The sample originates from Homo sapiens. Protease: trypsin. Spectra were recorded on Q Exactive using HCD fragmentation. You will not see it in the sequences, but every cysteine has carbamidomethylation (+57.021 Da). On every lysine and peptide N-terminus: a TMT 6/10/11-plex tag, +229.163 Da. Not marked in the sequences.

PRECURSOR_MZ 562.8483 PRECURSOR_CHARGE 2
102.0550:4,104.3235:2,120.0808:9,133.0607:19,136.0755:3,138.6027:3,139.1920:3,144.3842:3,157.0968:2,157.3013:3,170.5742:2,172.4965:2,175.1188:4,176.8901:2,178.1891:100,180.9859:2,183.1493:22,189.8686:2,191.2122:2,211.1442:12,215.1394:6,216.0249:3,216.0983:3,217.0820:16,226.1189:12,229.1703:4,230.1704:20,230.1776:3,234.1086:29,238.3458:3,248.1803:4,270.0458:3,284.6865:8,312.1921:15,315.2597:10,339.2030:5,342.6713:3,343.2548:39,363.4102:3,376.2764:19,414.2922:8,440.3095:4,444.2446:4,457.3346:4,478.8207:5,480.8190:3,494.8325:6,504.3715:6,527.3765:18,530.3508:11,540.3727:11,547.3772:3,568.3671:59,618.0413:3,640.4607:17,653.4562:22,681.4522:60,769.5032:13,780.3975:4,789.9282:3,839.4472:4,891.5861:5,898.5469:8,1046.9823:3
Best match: LPQLPITN, almost certain
Modifications: only the fixed ones; Elemental formula: C49[13C]4H90N11[15N]O14; Intensity explained: 46%; Neutral mass: 1123.682 Da; Cleavage: one end was not made by the enzyme; Residues the ladder does not order: P5-I6
Peak labels:
133.0607 → y1
234.1086 → y2
444.2446 → y4
343.2548 → b1
440.3095 → b2
568.3671 → b3
681.4522 → b4
891.5861 → b6
216.0983 → y2-H2O
217.0820 → y2-NH3
315.2597 → a1
540.3727 → a3
653.4562 → a4
312.1921 → PIT internal
339.2030 → PQL internal
230.1704 → intact tag